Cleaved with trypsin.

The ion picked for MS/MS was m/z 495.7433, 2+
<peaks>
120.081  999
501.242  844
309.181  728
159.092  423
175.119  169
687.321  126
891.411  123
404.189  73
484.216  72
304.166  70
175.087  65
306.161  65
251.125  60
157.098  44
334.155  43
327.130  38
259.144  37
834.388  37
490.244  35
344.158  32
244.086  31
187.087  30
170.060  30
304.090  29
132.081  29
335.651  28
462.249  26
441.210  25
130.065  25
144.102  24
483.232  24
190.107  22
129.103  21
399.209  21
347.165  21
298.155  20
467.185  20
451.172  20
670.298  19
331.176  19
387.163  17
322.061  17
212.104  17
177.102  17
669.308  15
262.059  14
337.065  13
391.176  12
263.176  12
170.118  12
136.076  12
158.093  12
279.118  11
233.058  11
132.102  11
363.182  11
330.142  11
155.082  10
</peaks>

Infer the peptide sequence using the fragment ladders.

Precursor: m/z 495.7433; charge: 2+; neutral mass: 989.472 Da.

y series from the C-terminal end, starting value H2O + H+ (19.018):
y1 175.119: +156.101 = R
y3 347.165: +172.046 = possibly D + G (order not shown)
y4 404.189: +57.024 = G
y5 501.242: +97.053 = P
y6 687.321: +186.079 = W
y7 834.388: +147.067 = F
y8 891.411: +57.023 = G
Gap from the last y ion to MH+: 99.07 = V

b ladder as read from the N-terminus, with a proton (1.007) as the base:
b? 157.098: +156.091 = possibly R, or G + V (order not shown)
b? 304.166: +147.068 = F
b? 490.244: +186.078 = W

Together the steps give VGFWPG<172.046>R, with each open stretch written as its mass.

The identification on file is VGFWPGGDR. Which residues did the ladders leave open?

172.046 = GD (calculated 172.048)
Peptide mass: 989.472 Da (calculated).

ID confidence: near certain, 99%
Peak assignments: [(120.081, "imm(F)"), (129.103, "a(2)"), (155.082, "internal-PG"), (157.098, "b(2)"), (158.093, "y(1)-NH3"), (159.092, "imm(W)"), (175.119, "y(1)"), (212.104, "internal-PGG"), (251.125, "y(5)++"), (304.166, "b(3)"), (306.161, "internal-FW-CO"), (327.130, "internal-PGGD"), (330.142, "y(3)-NH3"), (334.155, "internal-FW"), (335.651, "y(6)-NH3++"), (347.165, "y(3)"), (387.163, "y(4)-NH3"), (391.176, "internal-GFW"), (404.189, "y(4)"), (462.249, "a(4)"), (483.232, "y(5)-H2O"), (484.216, "y(5)-NH3"), (490.244, "b(4)"), (501.242, "y(5)"), (669.308, "y(6)-H2O"), (670.298, "y(6)-NH3"), (687.321, "y(6)"), (834.388, "y(7)"), (891.411, "y(8)")]